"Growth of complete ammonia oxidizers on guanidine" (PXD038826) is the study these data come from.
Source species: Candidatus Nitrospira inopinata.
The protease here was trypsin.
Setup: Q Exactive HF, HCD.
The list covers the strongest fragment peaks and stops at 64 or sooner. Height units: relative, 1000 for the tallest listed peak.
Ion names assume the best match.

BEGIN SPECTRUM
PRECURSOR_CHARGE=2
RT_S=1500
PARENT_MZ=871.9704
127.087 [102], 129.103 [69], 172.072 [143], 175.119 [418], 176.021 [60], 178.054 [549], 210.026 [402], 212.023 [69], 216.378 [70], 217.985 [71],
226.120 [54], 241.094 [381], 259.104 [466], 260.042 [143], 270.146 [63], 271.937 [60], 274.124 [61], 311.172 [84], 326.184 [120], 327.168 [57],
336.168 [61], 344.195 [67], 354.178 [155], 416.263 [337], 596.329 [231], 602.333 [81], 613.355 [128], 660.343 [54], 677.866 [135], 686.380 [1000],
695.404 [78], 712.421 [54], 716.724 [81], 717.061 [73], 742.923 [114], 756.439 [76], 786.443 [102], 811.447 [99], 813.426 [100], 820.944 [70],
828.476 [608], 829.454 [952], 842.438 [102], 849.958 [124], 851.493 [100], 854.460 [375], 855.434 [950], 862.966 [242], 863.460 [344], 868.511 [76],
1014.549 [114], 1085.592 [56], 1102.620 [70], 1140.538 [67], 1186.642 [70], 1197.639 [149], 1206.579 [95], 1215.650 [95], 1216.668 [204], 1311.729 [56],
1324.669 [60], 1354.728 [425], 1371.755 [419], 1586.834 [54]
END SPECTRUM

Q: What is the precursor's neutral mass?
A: Result 1741.926 Da; calc: (m/z − 1.00728) × 2.

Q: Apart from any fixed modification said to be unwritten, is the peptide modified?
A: No, there is none to report.

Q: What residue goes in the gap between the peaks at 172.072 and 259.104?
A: With a residue mass of 87.032, serine (S) matches the gap of 87.032.

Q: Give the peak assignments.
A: 172.072 b2, 175.119 y1, 241.094 b3-H2O, 259.104 b3, 270.146 int. PAT, 354.178 b4-H2O, 596.329 y5-NH3, 602.333 y11^2, 613.355 y5, 677.866 y13-NH3^2, 686.380 y13^2, 695.404 y6-NH3, 712.421 y6, 742.923 y14^2, 786.443 y15^2, 851.493 y8-NH3, 862.966 p-H2O^2, 863.460 p-NH3^2, 868.511 y8, 1014.549 y9-NH3, 1085.592 y10-NH3, 1102.620 y10, 1186.642 y11-NH3, 1354.728 y13-NH3, 1371.755 y13

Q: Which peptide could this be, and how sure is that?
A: GNSIPATAYGVVPANRR [very strong]

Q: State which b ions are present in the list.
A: b2 and b3.

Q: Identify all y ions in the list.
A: y1, y5, y6, y8, y10, y11, y13, y14 and y15.

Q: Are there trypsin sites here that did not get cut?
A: The missed-cleavage count is 1, with no cut after R16.